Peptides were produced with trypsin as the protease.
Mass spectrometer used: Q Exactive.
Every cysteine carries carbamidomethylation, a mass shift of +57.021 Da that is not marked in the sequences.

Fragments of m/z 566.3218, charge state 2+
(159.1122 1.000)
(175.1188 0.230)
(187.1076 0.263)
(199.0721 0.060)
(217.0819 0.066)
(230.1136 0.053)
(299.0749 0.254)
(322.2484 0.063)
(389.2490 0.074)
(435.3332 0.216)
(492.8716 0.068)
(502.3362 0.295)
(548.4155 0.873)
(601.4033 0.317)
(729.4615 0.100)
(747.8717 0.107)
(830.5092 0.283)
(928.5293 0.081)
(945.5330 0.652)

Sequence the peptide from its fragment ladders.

A precursor at m/z 566.3218 with charge 2+ means a neutral mass of 1130.629 Da.

The y-ion series, read from the C-terminus, with a start of 19.018 (water plus a proton):
y1 175.1188: +156.1010 = R
y3 389.2490: +214.1302 = a gap, perhaps L/I + T
y4 502.3362: +113.0872 = L/I
y5 601.4033: +99.0671 = V
y6 729.4615: +128.0582 = Q
y7 830.5092: +101.0477 = T
y8 945.5330: +115.0238 = D
What is left from the last y ion to MH+: 186.10 = a gap, perhaps S + V

Combined: (186.10 Da)DTQVL(214.1302 Da)R. These steps give only the mass of each gap. Leu and Ile weigh the same, so both are written L.

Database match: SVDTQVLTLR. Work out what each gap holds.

186.10: SV, 186.100 by calculation
214.1302: TL, 214.132 by calculation
The peptide's calculated mass is 1130.630 Da.

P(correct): 0.99
Matched peaks:
m/z 159.1122: a2
m/z 175.1188: y1
m/z 187.1076: b2
m/z 199.0721: internal-DT-H2O
m/z 217.0819: internal-DT
m/z 230.1136: internal-TQ
m/z 389.2490: y3
m/z 502.3362: y4
m/z 601.4033: y5
m/z 729.4615: y6
m/z 830.5092: y7
m/z 945.5330: y8